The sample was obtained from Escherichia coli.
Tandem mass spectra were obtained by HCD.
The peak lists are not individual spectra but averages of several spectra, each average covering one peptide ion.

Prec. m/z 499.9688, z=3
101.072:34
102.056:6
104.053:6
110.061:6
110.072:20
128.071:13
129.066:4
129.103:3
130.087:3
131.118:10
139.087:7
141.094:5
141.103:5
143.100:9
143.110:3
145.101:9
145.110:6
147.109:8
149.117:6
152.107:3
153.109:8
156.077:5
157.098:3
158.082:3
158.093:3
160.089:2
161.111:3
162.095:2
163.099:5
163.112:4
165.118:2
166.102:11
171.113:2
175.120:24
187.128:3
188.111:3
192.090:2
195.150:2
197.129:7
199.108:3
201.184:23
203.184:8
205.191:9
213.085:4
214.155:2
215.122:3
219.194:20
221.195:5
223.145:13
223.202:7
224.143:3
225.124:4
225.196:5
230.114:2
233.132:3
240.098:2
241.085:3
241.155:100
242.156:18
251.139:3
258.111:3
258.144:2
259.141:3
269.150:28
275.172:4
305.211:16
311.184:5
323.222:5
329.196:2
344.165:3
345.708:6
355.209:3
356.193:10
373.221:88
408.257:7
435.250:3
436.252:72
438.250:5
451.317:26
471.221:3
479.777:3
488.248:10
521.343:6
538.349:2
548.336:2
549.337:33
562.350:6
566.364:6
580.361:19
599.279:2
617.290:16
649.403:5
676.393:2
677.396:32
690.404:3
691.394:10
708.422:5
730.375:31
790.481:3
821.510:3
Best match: (itraq8)-MLQLQEK(itraq8)
Assignment confidence: 99%
Could also be: -
Explained intensity: 30%
Stretches of unproven order: none
Fragment assignments: 436.25 is b1; 101.07 is imm. Q; 549.34 is b2; 677.40 is b3; 451.32 is y1; 580.36 is y2; 305.21 is whole tag; 691.39 is y3-17; 408.26 is a1; 562.35 is y2-18; 521.34 is a2; 102.06 is imm. E; 345.71 is y3-18^2+; 104.05 is imm. M; 708.42 is y3; 649.40 is a3; 821.51 is y4; 790.48 is b4; 690.40 is y3-18